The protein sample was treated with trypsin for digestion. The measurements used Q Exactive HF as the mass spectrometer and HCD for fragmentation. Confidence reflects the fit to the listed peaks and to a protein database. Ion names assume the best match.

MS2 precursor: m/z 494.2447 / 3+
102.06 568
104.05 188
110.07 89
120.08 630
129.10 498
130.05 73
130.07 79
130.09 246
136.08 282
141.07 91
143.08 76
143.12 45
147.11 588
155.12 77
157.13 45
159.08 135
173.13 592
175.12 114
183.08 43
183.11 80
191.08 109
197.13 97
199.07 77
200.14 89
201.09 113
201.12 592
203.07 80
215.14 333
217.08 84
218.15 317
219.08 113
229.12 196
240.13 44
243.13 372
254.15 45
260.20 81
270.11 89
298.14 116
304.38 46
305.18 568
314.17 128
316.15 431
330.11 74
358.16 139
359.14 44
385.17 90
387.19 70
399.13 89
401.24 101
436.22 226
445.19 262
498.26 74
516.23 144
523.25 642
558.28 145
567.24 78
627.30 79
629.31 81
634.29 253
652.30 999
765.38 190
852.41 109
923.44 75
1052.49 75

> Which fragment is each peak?
- y1, 147.11
- y2, 218.15
- y3, 305.18
- y4, 436.22
- y5, 523.25
- y6, 652.30
- y7, 765.38
- y8, 852.41
- y9, 923.44
- y10, 1052.49
- b2, 201.12
- b3, 316.15
- b5, 558.28
- b6, 629.31
- y1-18, 129.10
- y1-17, 130.09
- y2-18, 200.14
- y6-18, 634.29
- b2-18, 183.11
- b3-18, 298.14
- a2, 173.13
- internal AS-18, 141.07
- internal AS, 159.08
- internal EA-18, 183.08
- internal SM-28, 191.08
- internal Q(deam)S-18, 199.07
- internal EA, 201.09
- internal SD, 203.07
- internal LE-28, 215.14
- internal Q(deam)S, 217.08
- internal SM, 219.08
- internal DL, 229.12
- internal LE, 243.13
- internal LEA, 314.17
- internal DLE, 358.16
- internal SDLE, 445.19
- Imm-E, 102.06
- Imm-M, 104.05

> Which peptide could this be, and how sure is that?
ISDLEASIQ(deam)SMSAK
Match confidence: 99%

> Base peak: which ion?
m/z 652.30 = y6; the last 6 residues (QSMSAK), charge 1+.

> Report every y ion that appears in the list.
y1, y2, y3, y4, y5, y6, y7, y8, y9 and y10.